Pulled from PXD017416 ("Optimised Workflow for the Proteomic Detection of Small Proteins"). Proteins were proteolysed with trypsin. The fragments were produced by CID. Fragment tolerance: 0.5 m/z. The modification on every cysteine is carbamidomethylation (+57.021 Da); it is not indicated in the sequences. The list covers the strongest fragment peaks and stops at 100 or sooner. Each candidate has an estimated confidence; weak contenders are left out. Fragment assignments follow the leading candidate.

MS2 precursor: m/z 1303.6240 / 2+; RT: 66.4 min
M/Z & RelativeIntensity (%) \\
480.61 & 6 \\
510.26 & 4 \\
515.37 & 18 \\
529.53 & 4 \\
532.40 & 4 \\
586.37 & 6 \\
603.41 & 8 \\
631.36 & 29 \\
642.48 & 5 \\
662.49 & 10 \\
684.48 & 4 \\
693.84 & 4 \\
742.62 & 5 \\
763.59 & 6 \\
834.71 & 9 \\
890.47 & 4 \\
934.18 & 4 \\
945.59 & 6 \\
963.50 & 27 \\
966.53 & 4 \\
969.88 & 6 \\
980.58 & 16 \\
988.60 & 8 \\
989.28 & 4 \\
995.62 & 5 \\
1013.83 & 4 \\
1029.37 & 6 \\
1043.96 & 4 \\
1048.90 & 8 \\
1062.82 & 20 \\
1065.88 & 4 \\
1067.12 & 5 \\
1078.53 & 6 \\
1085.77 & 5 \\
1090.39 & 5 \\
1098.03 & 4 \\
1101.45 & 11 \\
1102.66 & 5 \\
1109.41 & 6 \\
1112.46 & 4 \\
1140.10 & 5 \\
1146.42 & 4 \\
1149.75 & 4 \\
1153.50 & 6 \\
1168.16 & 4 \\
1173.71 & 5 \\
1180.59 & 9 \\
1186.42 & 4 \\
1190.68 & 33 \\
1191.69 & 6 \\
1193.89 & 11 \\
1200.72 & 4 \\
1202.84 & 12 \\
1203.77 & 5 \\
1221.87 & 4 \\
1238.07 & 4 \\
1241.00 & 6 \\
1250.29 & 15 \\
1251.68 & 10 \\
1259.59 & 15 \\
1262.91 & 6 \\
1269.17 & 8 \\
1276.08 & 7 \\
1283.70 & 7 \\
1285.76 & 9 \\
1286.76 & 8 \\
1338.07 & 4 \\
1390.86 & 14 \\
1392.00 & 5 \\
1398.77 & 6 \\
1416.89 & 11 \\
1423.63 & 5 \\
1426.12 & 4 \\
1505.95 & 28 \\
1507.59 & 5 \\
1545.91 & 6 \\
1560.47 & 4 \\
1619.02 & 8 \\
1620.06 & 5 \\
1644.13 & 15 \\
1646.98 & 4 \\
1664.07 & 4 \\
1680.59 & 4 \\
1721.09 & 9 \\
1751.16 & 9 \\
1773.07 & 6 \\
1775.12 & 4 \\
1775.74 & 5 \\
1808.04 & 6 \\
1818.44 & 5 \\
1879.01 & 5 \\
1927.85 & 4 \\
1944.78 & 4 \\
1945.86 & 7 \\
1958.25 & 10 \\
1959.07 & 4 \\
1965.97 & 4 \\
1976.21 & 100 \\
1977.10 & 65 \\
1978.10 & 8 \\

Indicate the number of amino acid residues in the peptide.
Residues: 24.

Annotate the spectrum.
515.37 y5
532.40 b5
603.41 a6
631.36 b6
662.49 y6
763.59 y7
834.71 y8
945.59 y9-H2O
963.50 y9
1062.82 y10
1101.45 b10
1173.71 y11-NH3
1190.68 y11
1191.69 y11 13C
1285.76 b12-H2O or y12-H2O
1390.86 y13
1392.00 y13 13C
1398.77 b13-H2O
1416.89 b13
1505.95 y14
1619.02 y15
1620.06 y15 13C
1644.13 b15
1773.07 b16
1879.01 y17
1976.21 y18
1977.10 y18 13C

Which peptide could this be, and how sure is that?
DVMEGVPEMLDSIQVEATFPDGVK
Match confidence: very strong, 99%
Other candidates: none found

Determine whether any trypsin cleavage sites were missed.
Zero.